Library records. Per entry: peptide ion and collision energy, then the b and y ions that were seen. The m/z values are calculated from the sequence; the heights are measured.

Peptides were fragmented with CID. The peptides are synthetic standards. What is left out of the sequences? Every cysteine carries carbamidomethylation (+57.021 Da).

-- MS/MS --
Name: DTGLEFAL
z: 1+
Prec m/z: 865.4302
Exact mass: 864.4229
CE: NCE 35
350.21 <0.01> y_3
479.25 <0.03> y_4
516.23 <0.15> b_5
592.33 <0.01> y_5
649.36 <0.02> y_6
663.30 <0.43> b_6
734.34 <1.00> b_7

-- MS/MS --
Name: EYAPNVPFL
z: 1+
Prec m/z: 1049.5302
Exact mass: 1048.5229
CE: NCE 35
376.22 <0.09> y_3
475.29 <0.03> y_4
575.25 <0.02> b_5
674.31 <1.00> b_6
686.39 <0.61> y_6
757.42 <0.26> y_7
771.37 <0.02> b_7
918.44 <0.11> b_8

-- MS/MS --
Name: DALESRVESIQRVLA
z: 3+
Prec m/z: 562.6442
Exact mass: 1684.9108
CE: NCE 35
187.07 <0.04> b_2
203.14 <0.05> y_2
229.66 <0.02> y_4++
300.16 <0.05> b_3
336.67 <0.01> b_6++
350.23 <0.02> y_6++
386.20 <0.01> b_7++
393.75 <0.02> y_7++
429.20 <0.04> b_4
450.72 <0.07> b_8++
458.31 <0.07> y_4
494.24 <0.06> b_9++
507.80 <0.01> y_9++
516.23 <0.01> b_5
550.78 <0.07> b_10++
586.37 <0.19> y_5
614.81 <0.03> b_11++
629.37 <0.13> y_11++
672.33 <0.02> b_6
692.86 <0.09> b_12++
693.89 <0.28> y_12++
699.45 <0.02> y_6
742.40 <1.00> b_13++
750.43 <0.33> y_13++
771.40 <0.02> b_7
786.48 <0.08> y_7
798.94 <0.47> b_14++
900.44 <0.03> b_8
915.53 <0.02> y_8
987.47 <0.02> b_9

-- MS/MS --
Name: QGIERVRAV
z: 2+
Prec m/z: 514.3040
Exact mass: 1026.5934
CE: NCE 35
186.09 <0.03> b_2
189.12 <0.03> y_2
299.17 <0.08> b_3
300.70 <0.47> y_5++
345.22 <0.19> y_3
420.25 <0.47> b_7++
421.76 <0.06> y_7++
428.21 <0.06> b_4
444.29 <0.33> y_4
450.27 <0.11> y_8++
455.76 <1.00> b_8++
584.32 <0.14> b_5
600.39 <0.22> y_5
683.38 <0.03> b_6

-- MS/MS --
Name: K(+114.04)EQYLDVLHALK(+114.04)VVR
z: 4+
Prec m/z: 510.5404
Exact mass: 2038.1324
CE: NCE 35
274.19 <0.01> y_2
308.20 <0.01> y_4++
332.16 <0.01> b_4++
372.19 <0.02> b_2
373.26 <0.04> y_3
383.58 <0.03> y_9+++
388.70 <0.09> b_5++
421.92 <0.07> y_10+++
446.21 <0.05> b_6++
459.62 <0.07> y_11+++
468.79 <0.03> y_7++
495.75 <0.01> b_7++
500.25 <0.03> b_3
525.33 <0.16> y_8++
556.66 <0.02> y_13+++
574.87 <0.09> y_9++
615.39 <0.01> y_4
632.38 <1.00> y_10++
656.34 <0.01> b_10++
663.31 <0.16> b_4
688.92 <0.06> y_11++
712.88 <0.03> b_11++
770.45 <0.03> y_12++
776.39 <0.02> b_5
891.42 <0.02> b_6

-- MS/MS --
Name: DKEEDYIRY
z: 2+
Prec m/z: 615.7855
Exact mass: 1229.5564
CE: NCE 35
182.08 <0.02> y_1
244.13 <0.17> b_2
251.61 <0.05> b_4++
338.18 <0.27> y_2
373.17 <0.24> b_3
451.27 <0.39> y_3
494.22 <0.02> y_7++
502.21 <0.20> b_4
525.25 <0.75> b_8++
558.27 <0.90> y_8++
729.36 <0.39> y_5
780.30 <0.06> b_6
858.40 <0.74> y_6
893.39 <0.10> b_7
987.44 <1.00> y_7
1049.49 <0.02> b_8

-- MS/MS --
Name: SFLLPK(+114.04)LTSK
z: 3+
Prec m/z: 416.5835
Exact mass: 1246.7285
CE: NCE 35
147.11 <0.01> y_1
235.11 <0.39> b_2
348.19 <0.20> b_3
394.24 <0.61> y_6++
450.78 <0.44> y_7++
461.28 <0.08> b_4
507.32 <1.00> y_8++
507.80 <0.47> b_8++
558.33 <0.02> b_5
787.47 <0.18> y_6
913.55 <0.01> b_7
1013.64 <0.04> y_8
1014.60 <0.02> b_8

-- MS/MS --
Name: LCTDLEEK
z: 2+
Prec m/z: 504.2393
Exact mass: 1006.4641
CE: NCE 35
274.12 <0.26> b_2
276.16 <0.07> y_2
375.17 <0.03> b_3
405.20 <0.03> y_3
447.70 <0.14> y_7++
490.20 <0.05> b_4
518.28 <0.06> y_4
603.28 <0.02> b_5
633.31 <0.11> y_5
732.32 <0.05> b_6
734.36 <1.00> y_6
861.37 <0.03> b_7
894.39 <0.14> y_7

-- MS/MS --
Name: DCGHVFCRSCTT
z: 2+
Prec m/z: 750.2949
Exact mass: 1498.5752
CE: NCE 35
276.06 <0.01> b_2
381.14 <0.01> y_3
470.15 <0.28> b_4
516.71 <0.03> b_8++
560.23 <0.04> b_9++
569.21 <0.42> b_5
584.26 <0.21> y_9++
612.77 <0.16> y_10++
624.28 <0.16> y_5
640.24 <0.27> b_10++
690.77 <0.49> b_11++
692.78 <0.67> y_11++
716.28 <0.17> b_6
784.31 <0.29> y_6
876.31 <0.08> b_7
931.38 <1.00> y_7
1030.44 <0.48> y_8
1032.41 <0.07> b_8
1119.45 <0.04> b_9
1167.50 <0.04> y_9
1224.52 <0.06> y_10
1279.48 <0.01> b_10

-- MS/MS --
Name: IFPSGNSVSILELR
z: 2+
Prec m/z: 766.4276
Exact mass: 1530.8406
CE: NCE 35
530.33 <0.02> y_4
636.35 <1.00> y_12++
709.89 <0.04> y_13++
730.45 <0.04> y_6
829.51 <0.01> y_7
1087.61 <0.02> y_10
1271.70 <0.06> y_12

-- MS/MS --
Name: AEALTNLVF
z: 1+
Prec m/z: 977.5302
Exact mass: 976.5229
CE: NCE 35
486.26 <0.01> b_5
593.33 <0.03> y_5
600.30 <0.04> b_6
706.41 <0.04> y_6
713.38 <0.34> b_7
777.45 <0.36> y_7
812.45 <1.00> b_8

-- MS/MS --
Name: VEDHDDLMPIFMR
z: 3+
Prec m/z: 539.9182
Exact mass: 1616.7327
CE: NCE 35
227.12 <0.03> y_3++
332.19 <1.00> y_5++
397.71 <0.06> y_6++
412.67 <0.02> b_7++
453.23 <0.14> y_3
454.25 <0.04> y_7++
478.19 <0.45> b_8++
526.72 <0.06> b_9++
566.31 <0.07> y_4
569.28 <0.02> y_9++
583.26 <0.05> b_10++
637.80 <0.02> y_10++
656.80 <0.02> b_11++
663.36 <0.63> y_5
695.32 <0.46> y_11++
711.26 <0.02> b_6
824.34 <0.11> b_7
955.38 <0.40> b_8